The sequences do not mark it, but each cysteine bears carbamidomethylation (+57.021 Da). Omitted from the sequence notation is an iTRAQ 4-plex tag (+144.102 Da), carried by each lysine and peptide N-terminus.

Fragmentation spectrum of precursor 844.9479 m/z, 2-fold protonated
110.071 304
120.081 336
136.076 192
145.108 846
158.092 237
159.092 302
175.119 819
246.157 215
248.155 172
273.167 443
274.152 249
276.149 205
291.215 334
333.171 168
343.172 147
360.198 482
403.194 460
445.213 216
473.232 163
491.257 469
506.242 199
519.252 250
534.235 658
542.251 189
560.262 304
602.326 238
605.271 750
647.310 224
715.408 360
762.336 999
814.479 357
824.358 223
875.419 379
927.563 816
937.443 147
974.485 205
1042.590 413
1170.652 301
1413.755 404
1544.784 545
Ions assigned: cleaved tag at 145.11 | y1-NH3 at 158.09 | immonium W at 159.09 | y1 at 175.12 | a1 at 248.16 | b1 at 276.15 | b2 at 333.17 | y3-NH3 at 343.17 | y3 at 360.20 | a3 at 491.26 | b3 at 519.25 | y5 at 602.33 | b4 at 647.31 | y6 at 715.41 | b5 at 762.34 | y7 at 814.48 | b6 at 875.42 | y8 at 927.56 | b7 at 974.49 | y9 at 1042.59 | y10 at 1170.65 | y12 at 1413.76
Candidates, best first:
  MGWQDIVLLEQGR 0.99
Modifications: only the fixed ones
Theoretical neutral mass: 1687.8838 Da
Intensity explained: 60%
Protein match: Pyruvate dehydrogenase phosphatase regulatory subunit, mitochondrial (Pdpr, Q7TSQ8)
Position in protein: 63-75
Taxon: Mus musculus
Observed mass: 1687.881 Da
Order taken from the database: L9-E10, Q11-G12

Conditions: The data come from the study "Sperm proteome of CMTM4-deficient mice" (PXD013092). Species: Mus musculus. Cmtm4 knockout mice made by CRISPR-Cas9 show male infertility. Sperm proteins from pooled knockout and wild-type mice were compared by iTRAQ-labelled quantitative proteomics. Digested with trypsin. Acquired on Q Exactive.